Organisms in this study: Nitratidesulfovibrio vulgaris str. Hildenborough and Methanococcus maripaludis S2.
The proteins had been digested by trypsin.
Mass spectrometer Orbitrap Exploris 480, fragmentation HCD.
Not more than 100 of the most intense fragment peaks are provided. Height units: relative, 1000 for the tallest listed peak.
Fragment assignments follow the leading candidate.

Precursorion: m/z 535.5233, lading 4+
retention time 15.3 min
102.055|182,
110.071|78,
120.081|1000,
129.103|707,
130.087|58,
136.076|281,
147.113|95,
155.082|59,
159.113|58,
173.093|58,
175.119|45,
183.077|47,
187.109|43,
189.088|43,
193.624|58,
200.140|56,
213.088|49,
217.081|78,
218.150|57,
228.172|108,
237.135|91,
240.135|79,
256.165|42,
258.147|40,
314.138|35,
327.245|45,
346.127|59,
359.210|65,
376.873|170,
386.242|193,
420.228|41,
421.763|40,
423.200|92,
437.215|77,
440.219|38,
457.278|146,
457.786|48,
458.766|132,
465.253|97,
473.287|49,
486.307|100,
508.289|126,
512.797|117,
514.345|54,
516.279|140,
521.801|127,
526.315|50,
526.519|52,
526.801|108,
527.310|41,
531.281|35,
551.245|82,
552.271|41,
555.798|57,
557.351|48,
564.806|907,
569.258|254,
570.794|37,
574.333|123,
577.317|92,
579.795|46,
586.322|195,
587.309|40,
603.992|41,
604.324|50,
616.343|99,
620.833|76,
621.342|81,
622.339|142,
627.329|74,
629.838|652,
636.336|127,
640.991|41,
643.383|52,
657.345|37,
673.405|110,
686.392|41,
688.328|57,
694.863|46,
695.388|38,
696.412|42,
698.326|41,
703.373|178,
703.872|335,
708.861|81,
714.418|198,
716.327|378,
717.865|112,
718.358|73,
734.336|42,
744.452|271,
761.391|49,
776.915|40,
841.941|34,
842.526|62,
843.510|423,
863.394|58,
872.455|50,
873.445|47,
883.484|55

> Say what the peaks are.
147.11 (y1+); 218.15 (y2+); 386.24 (y4+); 193.62 (y4++); 643.38 (y6+); 714.42 (y7+); 421.76 (y8++); 457.28 (y9++); 521.80 (y10++); 586.32 (y11++); 629.84 (y12++); 420.23 (y12+++); 703.37 (y13++); 776.92 (y14++); 603.99 (y16+++); 734.34 (b6+); 129.10 (y1-H2O+); 130.09 (y1-NH3+); 200.14 (y2-H2O+); 696.41 (y7-H2O+); 512.80 (y10-H2O++); 577.32 (y11-H2O++); 620.83 (y12-H2O++); 694.86 (y13-NH3++); 183.08 (b2-H2O+); 440.22 (b4-H2O+); 569.26 (b5-H2O+); 716.33 (b6-H2O+); 863.39 (b7-H2O+); 102.06 (a1+); 173.09 (a2+); 240.14 (int PAA); 346.13 (int SEE); 120.08 (immonium F); 604.32 (y16+++ 13C)

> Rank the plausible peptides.
EAEKEFFSEEAKAEKPAAK
Conf.: 99%
Looks chimeric with: VKVAVTGALGR, charge 2, m/z 535.84; its peaks: 175.12 (y1+); 228.17 (b2+); 473.29 (y5+); 574.33 (y6+); 673.41 (y7+); 843.51 (y9+)